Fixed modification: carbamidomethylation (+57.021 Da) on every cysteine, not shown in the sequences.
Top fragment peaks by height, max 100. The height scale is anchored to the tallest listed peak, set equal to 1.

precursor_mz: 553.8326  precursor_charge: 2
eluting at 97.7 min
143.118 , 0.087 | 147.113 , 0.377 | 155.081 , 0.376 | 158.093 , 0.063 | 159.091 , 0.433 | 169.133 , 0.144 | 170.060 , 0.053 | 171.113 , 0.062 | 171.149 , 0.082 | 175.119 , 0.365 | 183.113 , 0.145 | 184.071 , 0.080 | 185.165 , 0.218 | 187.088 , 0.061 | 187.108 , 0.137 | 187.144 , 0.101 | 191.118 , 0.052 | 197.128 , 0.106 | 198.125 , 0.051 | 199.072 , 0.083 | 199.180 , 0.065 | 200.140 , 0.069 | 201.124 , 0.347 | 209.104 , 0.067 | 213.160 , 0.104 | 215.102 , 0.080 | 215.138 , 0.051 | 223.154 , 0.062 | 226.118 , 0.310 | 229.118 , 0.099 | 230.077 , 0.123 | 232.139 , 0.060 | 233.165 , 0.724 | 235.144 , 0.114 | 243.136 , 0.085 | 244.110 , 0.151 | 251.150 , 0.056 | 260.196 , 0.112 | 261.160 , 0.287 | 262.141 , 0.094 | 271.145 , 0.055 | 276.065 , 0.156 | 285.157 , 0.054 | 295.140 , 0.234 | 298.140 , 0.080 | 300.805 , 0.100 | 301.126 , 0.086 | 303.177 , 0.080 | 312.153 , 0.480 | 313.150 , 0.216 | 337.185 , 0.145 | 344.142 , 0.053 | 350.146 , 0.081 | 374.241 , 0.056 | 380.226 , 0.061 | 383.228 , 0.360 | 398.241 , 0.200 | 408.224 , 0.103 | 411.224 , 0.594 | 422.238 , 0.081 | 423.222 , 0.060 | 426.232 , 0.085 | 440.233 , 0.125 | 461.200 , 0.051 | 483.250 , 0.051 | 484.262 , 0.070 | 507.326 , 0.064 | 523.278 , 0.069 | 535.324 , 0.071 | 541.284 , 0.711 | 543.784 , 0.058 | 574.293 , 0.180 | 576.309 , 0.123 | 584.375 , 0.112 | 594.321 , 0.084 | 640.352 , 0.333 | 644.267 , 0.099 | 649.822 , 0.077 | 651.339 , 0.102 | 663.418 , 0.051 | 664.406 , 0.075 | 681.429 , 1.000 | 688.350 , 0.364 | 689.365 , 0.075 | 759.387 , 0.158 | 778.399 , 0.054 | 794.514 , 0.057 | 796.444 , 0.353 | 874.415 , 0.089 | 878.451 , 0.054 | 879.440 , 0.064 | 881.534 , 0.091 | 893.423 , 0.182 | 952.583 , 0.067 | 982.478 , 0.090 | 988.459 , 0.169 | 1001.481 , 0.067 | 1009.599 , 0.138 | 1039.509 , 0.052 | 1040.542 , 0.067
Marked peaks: y1 +K 147.113, y2 +L 260.196, y3 +N 374.241, y5 +PL 584.375, y6 +P 681.429, y7 +L 794.514, y8 +S 881.534, y9 +A 952.583, y10 +G 1009.599, b2 +PG 155.081, b3 +A 226.118, b4 +S 313.150, b5 +L 426.232, y6-NH3 664.406, b4-H2O 295.140, b5-H2O 408.224, a3 198.125, a4 285.157, a5 398.241, internal PPLN 422.238, internal PPLNL 535.324
Top candidate: PGASLPPLNLK
Match confidence: almost certain
Alternative assignments: n/a
Mods: none
Theoretical neutral mass: 1105.6495 Da
Mass error: +1.0 ppm
Explained intensity: 25%
Bonds covered: 9 of 10
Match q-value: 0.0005
From protein: Pyruvate carboxylase, mitochondrial (Pc, P52873)
Protein positions: 978-988
Taxon: Rattus norvegicus
Order not shown by the fragments: P7-L8

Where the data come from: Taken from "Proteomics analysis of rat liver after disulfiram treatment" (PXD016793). Sampled organism(s): Rattus norvegicus. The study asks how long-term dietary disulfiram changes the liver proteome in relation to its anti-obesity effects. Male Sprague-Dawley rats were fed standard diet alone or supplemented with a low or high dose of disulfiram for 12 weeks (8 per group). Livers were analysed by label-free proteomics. The sample: strain: Sprague-Dawley; material: liver; treatment: disulfiram; dose: 100 mg/kg body weight; medium: standard diet; time: 12 weeks. Proteolytic enzyme: trypsin. These are HCD spectra acquired on Q Exactive.